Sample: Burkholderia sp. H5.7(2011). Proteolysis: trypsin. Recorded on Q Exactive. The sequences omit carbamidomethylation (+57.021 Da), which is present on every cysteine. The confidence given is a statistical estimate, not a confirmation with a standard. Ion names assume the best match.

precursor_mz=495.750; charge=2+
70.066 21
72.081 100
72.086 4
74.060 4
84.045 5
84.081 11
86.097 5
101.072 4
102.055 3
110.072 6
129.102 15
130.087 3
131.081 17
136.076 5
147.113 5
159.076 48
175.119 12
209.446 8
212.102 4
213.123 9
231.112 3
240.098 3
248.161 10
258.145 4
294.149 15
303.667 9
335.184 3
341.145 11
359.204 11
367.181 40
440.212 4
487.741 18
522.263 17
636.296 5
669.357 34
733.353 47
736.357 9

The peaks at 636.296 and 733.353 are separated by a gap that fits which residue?
Spacing 97.057 -> proline (P), residue mass 97.053.

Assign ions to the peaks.
147.113 = y1 +K; 294.149 = y2 +M[+15.9949]; 522.263 = y4 +EV; 636.296 = y5 +N; 733.353 = y6 +P; 367.181 = y6++; 159.076 = b2 +SA; 258.145 = b3 +V; 129.102 = y1-H2O; 130.087 = y1-NH3; 669.357 = y6-CH4SO; 335.184 = y6-CH4SO++; 131.081 = a2; 212.102 = internal PN; 341.145 = internal PNE; 440.212 = internal VPNE; 70.066 = imm. P; 72.081 = imm. V; 84.045 = imm. E-H2O; 84.081 = imm. K-NH3; 102.055 = imm. E

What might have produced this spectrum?
SAVPNEVM[+15.9949]K [near certain]

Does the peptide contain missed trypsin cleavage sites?
None were missed.

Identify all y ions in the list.
y1, y2, y4, y5 and y6.

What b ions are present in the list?
b2 and b3.

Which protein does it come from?
Pyruvate dehydrogenase E1 component (aceE_3, A0AAE8NJW9, Burkholderia cepacia), residues 2 to 10; the same sequence is also encoded elsewhere (other genes: 3).